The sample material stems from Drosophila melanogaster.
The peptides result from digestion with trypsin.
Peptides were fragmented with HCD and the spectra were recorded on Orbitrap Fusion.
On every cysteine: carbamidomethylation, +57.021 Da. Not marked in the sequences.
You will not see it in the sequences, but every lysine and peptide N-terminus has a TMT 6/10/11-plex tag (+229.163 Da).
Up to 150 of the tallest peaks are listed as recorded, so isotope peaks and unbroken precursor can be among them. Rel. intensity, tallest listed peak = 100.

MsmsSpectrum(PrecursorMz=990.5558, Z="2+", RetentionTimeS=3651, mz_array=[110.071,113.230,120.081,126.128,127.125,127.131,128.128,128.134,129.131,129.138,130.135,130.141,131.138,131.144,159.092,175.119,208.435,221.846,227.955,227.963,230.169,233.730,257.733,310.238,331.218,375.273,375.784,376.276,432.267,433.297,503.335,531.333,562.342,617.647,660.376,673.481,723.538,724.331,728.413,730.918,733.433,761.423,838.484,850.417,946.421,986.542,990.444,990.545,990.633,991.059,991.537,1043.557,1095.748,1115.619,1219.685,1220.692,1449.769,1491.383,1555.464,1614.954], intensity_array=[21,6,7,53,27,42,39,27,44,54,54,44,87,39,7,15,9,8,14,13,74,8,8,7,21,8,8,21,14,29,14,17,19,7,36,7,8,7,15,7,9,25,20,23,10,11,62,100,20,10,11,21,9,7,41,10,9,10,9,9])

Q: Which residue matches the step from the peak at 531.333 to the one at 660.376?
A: The separation is 129.043, consistent with glutamate (E) at residue mass 129.043.

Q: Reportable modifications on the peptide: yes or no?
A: None to report.

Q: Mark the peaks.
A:
  376.276 y1
  433.297 y2
  562.342 y3
  838.484 y5
  1219.685 y9
  1449.769 y11
  331.218 b1
  432.267 b2
  531.333 b3
  660.376 b4
  761.423 b5
  986.542 b7
  1043.557 b8
  503.335 a3
  733.433 a5
  230.169 whole tag
  126.128 reporter
  127.125 reporter
  127.131 reporter
  128.128 reporter
  128.134 reporter
  129.131 reporter
  129.138 reporter
  130.135 reporter
  130.141 reporter
  131.138 reporter
  131.144 reporter
  1220.692 y9 iso1

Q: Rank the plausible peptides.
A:
* TTVETPQGVLYEGK 99%

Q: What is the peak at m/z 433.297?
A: Ion: y2. m/z: 433.297. Corresponds to the last 2 residues (GK), charge 1+.

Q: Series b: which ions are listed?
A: b1, b2, b3, b4, b5, b7 and b8.

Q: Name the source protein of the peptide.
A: Uridine kinase (l(2)k01209, Q8MQK4), residues 462 to 475.